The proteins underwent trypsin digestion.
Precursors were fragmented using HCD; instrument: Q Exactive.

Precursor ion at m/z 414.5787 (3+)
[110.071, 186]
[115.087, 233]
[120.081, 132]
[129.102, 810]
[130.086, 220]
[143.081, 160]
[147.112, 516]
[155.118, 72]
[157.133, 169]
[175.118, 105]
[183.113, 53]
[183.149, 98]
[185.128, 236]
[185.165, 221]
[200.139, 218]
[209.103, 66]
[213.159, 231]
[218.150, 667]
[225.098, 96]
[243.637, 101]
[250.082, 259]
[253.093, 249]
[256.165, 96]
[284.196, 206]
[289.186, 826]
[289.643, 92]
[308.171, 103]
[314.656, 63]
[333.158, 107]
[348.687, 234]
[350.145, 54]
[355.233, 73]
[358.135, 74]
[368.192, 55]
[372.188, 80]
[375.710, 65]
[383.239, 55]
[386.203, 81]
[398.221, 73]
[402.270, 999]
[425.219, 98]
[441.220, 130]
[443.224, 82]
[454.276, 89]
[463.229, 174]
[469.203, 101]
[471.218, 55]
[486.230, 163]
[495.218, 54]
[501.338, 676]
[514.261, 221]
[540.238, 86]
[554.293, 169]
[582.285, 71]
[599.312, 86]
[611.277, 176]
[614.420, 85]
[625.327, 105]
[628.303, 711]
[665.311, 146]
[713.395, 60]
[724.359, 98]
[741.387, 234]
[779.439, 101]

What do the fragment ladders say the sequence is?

Precursor neutral mass is 1240.714 Da (m/z 414.5787, charge state 3+).

y series read C-terminus first; origin at water plus a proton (19.018):
y1 147.112: +128.094 = K
y2 218.150: +71.038 = A
y3 289.186: +71.036 = A
y4 402.270: +113.084 = L/I
y5 501.338: +99.068 = V
y6 614.420: +113.082 = L/I
Subtract the last y ion from the whole peptide (MH+): 627.30 = an unresolved gap

From the N-terminus, the b series, with one proton (1.007) as its origin:
b2 143.081: +142.074 = a mass that would fit A + A
b4 386.203: +243.122 = a mass that would fit D + K, or R + S
b5 443.224: +57.021 = G
b6 514.261: +71.037 = A
b7 628.303: +114.042 = N
b8 741.387: +113.084 = L/I

Sequence with mass gaps: {142.074}{243.122}GANLVLAAK. I and L are not distinguished.

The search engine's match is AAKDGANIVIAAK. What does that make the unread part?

The gap of 142.074 is AA, calculated 142.074.
The gap of 243.122 is KD, calculated 243.122.
Peptide mass: 1240.714 Da (calculated).

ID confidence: 0.99
Explained peaks:
ion	m/z
y1	147.112
y2	218.150
y3	289.186
y4	402.270
y5	501.338
y6	614.420
b2	143.081
b4	386.203
b5	443.224
b6	514.261
b7	628.303
b7 2+	314.656
b8	741.387
y1-H2O	129.102
y1-NH3	130.086
y2-H2O	200.139
b4-H2O	368.192
b7-NH3	611.277
b8-NH3	724.359
a2	115.087
a8	713.395
int(IA-CO)	157.133
int(IA)	185.128
int(IV-CO)	185.165
int(IV)	213.159
int(IAA)	256.165
int(VIA)	284.196
int(VIAA)	355.233
int(DGAN)	358.135
int(AKDG)	372.188